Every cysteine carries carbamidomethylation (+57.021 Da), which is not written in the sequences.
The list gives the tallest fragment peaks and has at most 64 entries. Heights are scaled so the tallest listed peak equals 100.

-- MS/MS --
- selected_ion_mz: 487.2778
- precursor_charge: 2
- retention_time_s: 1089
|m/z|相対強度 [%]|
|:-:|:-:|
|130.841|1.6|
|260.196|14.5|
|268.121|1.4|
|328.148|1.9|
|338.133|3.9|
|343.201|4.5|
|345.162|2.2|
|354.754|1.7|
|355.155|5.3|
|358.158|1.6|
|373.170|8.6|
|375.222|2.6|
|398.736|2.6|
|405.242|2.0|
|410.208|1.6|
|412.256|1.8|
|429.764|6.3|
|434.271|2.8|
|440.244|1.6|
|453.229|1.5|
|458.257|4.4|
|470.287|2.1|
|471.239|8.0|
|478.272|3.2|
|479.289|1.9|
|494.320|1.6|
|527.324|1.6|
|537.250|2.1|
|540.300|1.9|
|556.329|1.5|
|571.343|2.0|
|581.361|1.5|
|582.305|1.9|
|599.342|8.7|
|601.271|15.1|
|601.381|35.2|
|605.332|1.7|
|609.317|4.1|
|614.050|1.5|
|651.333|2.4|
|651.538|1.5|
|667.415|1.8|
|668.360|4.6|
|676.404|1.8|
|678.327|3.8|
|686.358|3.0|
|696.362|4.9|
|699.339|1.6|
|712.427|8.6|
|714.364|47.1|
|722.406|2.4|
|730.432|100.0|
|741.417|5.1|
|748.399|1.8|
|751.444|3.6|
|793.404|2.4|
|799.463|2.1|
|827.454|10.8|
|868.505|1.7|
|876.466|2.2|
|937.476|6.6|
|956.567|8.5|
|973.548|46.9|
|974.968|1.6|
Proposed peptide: DKEIIDLK 98%
Mods: none | Theoretical neutral mass: 972.5492 Da | Bond coverage: 6 of 7 | Protein: GrpE protein homolog (PDIGIT_LOCUS12361, A0A9W4UN33) | Location: 78-85 | Observed mass: 972.541 Da
Assignments:
260.196 → y2
373.170 → b3
375.222 → y3
429.764 → y7++
478.272 → precursor-H2O++
571.343 → a5
582.305 → b5-NH3
599.342 → b5
712.427 → y6-H2O
714.364 → b6
730.432 → y6
827.454 → b7
973.548 → precursor

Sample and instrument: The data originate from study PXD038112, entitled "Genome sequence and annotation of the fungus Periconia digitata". Organism(s): Periconia digitata. The sample: strain: Y3 (CNCM I-4278); material: mycelium. Digest: trypsin. The mass spectrometer was timsTOF Pro.